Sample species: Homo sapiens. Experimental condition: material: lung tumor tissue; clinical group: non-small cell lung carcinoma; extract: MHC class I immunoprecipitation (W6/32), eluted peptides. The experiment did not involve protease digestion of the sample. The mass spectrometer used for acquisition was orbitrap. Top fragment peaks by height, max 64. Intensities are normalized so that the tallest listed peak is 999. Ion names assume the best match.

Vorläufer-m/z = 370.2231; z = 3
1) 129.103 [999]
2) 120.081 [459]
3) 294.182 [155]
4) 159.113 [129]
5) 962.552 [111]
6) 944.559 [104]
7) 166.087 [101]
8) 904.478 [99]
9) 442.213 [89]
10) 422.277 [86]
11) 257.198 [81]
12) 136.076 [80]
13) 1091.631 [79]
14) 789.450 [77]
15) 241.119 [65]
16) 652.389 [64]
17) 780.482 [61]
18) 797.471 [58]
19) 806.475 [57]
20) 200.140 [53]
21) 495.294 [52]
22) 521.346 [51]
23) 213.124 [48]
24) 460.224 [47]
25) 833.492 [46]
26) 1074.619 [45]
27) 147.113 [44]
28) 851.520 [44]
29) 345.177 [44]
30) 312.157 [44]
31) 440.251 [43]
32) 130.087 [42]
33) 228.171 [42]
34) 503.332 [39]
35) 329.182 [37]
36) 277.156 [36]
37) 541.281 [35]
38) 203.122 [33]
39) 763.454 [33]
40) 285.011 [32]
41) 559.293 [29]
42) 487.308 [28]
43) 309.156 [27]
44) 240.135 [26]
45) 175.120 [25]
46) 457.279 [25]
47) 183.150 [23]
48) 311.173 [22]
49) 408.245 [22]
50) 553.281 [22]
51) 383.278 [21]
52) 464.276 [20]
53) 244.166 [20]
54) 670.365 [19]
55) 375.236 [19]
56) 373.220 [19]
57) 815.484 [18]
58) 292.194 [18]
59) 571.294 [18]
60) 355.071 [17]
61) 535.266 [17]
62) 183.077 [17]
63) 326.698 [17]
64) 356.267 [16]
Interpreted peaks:
m/z 120.081: Imm-F
m/z 166.087: y1+
m/z 240.135: b2-H2O+
m/z 241.119: b2-NH3+
m/z 277.156: y2-NH3+
m/z 294.182: y2+
m/z 311.173: b3-H2O+
m/z 312.157: b3-NH3+
m/z 326.698: y5++
m/z 329.182: b3+
m/z 356.267: int(VKK)
m/z 408.245: b7++
m/z 422.277: y3+
m/z 440.251: b4-NH3+
m/z 457.279: b4+
m/z 460.224: int(EAKM)
m/z 487.308: int(KMVK)
m/z 503.332: y4-H2O+
m/z 521.346: y4+
m/z 571.294: b5-NH3+
m/z 652.389: y5+
m/z 670.365: b6-NH3+
m/z 763.454: y6-NH3+
m/z 780.482: y6+
m/z 797.471: b7-H2O+
m/z 815.484: b7+
m/z 851.520: y7+
m/z 962.552: y8-H2O+
Potential peptides:
#1 KEAKMVKKF, very strong, 99%
PTMs: none | Monoisotopic mass: 1107.6474 Da | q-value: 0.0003 | Taxon: Homo sapiens | Order not fixed by the main ion series: K1-E2